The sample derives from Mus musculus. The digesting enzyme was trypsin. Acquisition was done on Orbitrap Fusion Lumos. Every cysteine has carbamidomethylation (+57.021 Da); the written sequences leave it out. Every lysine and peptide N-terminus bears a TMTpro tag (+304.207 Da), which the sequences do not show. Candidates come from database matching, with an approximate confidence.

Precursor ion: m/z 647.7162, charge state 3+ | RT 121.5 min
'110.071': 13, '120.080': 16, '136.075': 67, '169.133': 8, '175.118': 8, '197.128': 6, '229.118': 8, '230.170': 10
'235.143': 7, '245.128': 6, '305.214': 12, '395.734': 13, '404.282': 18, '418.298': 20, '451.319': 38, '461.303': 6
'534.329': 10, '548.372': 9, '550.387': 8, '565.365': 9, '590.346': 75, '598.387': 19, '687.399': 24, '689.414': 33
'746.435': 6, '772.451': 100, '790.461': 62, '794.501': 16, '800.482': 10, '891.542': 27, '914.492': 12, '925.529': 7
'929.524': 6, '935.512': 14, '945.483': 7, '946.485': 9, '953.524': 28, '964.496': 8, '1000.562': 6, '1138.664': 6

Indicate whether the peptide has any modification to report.
None.

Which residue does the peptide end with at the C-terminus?
Lysine, i.e. K.

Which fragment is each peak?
[(451.319, "y1 +K"), (598.387, "y2 +F"), (794.501, "y4 +PV"), (418.298, "b1 +L"), (590.346, "b3 +GD"), (687.399, "b4 +P"), (800.482, "b5 +L"), (929.524, "b6 +E"), (1000.562, "b7 +A"), (120.080, "immonium F"), (305.214, "intact tag")]

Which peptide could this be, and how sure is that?
LGDPLEAFPVFK
Posterior probability: 99%

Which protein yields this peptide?
N-alpha-acetyltransferase 40 (Naa40, Q8VE10), residues 35 to 46.